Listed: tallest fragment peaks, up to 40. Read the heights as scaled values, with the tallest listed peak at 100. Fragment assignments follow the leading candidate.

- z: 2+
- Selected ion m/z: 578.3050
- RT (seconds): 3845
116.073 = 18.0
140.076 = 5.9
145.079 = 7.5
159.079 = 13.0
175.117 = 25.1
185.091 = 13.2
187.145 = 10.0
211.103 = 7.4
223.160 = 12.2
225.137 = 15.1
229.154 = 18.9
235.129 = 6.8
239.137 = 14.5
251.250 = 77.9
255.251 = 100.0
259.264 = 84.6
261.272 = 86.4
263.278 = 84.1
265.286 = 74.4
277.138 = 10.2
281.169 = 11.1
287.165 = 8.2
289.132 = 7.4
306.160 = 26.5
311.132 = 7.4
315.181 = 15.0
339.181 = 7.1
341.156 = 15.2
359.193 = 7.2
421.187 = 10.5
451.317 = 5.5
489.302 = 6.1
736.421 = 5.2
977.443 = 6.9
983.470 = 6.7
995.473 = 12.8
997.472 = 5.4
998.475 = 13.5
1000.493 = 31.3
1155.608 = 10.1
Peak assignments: 306.160 [y2]; 175.117 [y1]; 421.187 [y3]; 289.132 [y2-NH3]; 489.302 [b2-H2O]
Ranking: {"(tmtpro)-TTLDDMR": "probable"}
Modifications: a TMTpro tag on the N-terminus
Formula: C41[13C]7H83N11[15N]2O17S
Calculated monoisotopic mass: 1154.5926 Da
Precursor mass error: +2.4 ppm
Bonds covered: 3 of 6
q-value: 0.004
Protein match: Secernin-3 (Scrn3, G3IJH6)
Protein's organism: Cricetulus griseus
Neutral mass: 1154.595 Da
Stretches of unproven order: T1-D4

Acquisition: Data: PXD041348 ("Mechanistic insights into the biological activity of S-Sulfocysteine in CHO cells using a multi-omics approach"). organism=Cricetulus griseus. Sample details: run type: fraction series; strain: CHO-K1 GS; material: cells; extract: tryptic peptides, high pH reversed-phase fraction; fraction: fraction 1. Proteolytic enzyme: trypsin. The spectra were recorded on timsTOF Pro.